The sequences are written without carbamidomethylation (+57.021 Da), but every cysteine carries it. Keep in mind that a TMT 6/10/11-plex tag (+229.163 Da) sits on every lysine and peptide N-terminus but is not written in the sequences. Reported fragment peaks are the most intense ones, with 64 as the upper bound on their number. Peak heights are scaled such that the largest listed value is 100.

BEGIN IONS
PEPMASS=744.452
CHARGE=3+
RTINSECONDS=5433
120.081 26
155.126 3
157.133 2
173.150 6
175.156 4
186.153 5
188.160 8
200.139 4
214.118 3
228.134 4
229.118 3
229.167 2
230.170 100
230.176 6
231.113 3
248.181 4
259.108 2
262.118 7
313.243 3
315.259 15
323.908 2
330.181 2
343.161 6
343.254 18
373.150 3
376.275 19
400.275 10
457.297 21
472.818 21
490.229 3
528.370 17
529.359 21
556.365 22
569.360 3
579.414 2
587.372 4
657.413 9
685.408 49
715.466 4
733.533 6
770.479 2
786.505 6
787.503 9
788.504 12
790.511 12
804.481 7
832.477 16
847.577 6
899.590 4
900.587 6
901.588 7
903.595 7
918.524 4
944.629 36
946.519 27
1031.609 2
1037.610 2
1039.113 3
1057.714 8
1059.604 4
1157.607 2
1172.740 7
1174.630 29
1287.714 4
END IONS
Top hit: LGGVEFNIDLPNKK
Confidence: 0.99
Could also be: none close
Mods: only the fixed ones
Molecular formula: C94[13C]12H174N21[15N]3O27
Calculated mass: 2230.3294 Da
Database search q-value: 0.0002
Protein: Copper transport protein ATOX1 (Atox1, O08997)
Protein's organism: Mus musculus
Neutral mass: 2230.334 Da
Peak labels: 120.081 (F immonium), 200.139 (internal-NI-CO), 214.118 (internal-GGV), 228.134 (internal-NI), 229.118 (internal-VE), 230.170 (intact tag), 262.118 (internal-FN), 315.259 (a1), 343.161 (internal-NID), 343.254 (b1), 376.275 (y1), 400.275 (b2), 457.297 (b3), 472.818 (y4²⁺), 490.229 (internal-VEFN), 528.370 (a4), 529.359 (y5²⁺), 556.365 (b4), 569.360 (internal-PNK), 657.413 (a5), 685.408 (b5), 733.533 (y2), 804.481 (a6), 832.477 (b6), 847.577 (y3), 918.524 (a7), 944.629 (y4), 946.519 (b7), 1031.609 (a8), 1057.714 (y5), 1059.604 (b8), 1157.607 (b9-NH3), 1172.740 (y6), 1174.630 (b9), 1287.714 (b10)

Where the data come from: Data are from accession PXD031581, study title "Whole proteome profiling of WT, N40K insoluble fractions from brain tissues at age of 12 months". The sample material stems from Mus musculus. Conditions of this sample: run type: fraction series; material: hippocampus; time: 12 months of age; extract: RIPA-insoluble fraction (8 M urea, 2% SDS); tmt mix: wild type and N40K transgenic; fraction: 28. Proteins were proteolysed with trypsin. Fragmentation: HCD; instrument: Q Exactive HF.